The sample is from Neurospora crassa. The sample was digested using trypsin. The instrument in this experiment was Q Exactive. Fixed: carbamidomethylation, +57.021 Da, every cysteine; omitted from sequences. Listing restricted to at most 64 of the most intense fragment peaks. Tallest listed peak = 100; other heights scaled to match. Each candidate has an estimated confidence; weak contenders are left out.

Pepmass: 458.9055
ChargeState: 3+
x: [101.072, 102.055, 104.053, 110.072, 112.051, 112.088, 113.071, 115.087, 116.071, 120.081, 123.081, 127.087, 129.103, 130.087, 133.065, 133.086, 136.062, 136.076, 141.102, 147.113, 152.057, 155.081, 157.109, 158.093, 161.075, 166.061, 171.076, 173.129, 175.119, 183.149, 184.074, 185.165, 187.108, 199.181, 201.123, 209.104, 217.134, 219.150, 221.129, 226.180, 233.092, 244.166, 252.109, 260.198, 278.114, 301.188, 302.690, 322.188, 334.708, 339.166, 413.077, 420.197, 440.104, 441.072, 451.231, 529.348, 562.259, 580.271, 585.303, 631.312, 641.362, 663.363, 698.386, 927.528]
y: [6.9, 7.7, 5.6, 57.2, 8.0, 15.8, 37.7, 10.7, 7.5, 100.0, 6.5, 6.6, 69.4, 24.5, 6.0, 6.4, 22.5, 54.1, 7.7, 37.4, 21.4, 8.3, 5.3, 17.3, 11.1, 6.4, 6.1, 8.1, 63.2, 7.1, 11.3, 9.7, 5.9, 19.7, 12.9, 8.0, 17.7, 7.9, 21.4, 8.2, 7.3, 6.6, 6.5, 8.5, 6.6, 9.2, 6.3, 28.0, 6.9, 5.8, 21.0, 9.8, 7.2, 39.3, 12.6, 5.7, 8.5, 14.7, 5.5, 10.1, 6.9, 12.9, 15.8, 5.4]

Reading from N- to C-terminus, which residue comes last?
Arginine (R)

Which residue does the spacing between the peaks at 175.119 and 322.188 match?
The gap equals 147.069 and corresponds to phenylalanine (F), which has a residue mass of 147.068.

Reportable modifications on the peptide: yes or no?
No modifications to list.

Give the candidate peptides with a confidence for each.
LLREEGPEEFR (99%)

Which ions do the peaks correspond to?
imm E: 102.055
imm R-NH3: 112.088
imm F: 120.081
y1-H2O: 157.109
y1-NH3: 158.093
y1: 175.119
a2: 199.181
y2: 322.188
y5 2+: 339.166
y3: 451.231
y4-H2O: 562.259
y4: 580.271
y10 2+: 631.312
b5: 641.362
b6: 698.386

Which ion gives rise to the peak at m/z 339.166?
m/z 339.166 represents y5 2+, namely the last 5 residues (PEEFR), charge 2+.

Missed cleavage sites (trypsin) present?
Missed cleavage count: 1; located after R3.

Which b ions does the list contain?
b5 and b6.